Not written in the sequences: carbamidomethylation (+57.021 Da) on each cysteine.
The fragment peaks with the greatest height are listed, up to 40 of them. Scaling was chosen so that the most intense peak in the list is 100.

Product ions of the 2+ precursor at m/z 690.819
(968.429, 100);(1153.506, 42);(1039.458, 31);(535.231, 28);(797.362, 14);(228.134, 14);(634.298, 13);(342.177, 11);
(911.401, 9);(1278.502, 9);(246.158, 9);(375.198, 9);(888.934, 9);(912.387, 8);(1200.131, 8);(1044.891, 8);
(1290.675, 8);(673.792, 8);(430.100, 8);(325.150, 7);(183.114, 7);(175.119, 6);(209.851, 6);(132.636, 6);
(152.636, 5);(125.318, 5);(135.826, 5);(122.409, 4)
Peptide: LNNAGNYVCEAR (high, 99%)
Mods: only the fixed ones
Explained intensity: 74%
Protein: Hemolin (LOC113500009, A0A7E5W7H7)
Residues: 574-585
Organism: Trichoplusia ni
Neutral mass: 1379.623 Da
Labelled peaks: y1 = 175.119, b2 = 228.134, y2 = 246.158, b3-NH3 = 325.150, b3 = 342.177, y3 = 375.198, y4 = 535.231, y5 = 634.298, y6 = 797.362, y7 = 911.401, y8 = 968.429, y9 = 1039.458, y10 = 1153.506

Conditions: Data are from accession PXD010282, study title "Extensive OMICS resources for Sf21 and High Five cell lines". Species in the dataset: Spodoptera frugiperda and Trichoplusia ni. Conditions of this sample: strain: High Five; material: cells; extract: tryptic peptides, high pH reversed-phase prefractionated; method: MaxQuant Andromeda peak list, HCD FTMS. Enzymatic digestion was performed using trypsin. Processing: isotope clusters collapsed and converted to charge 1; other peaks left as measured.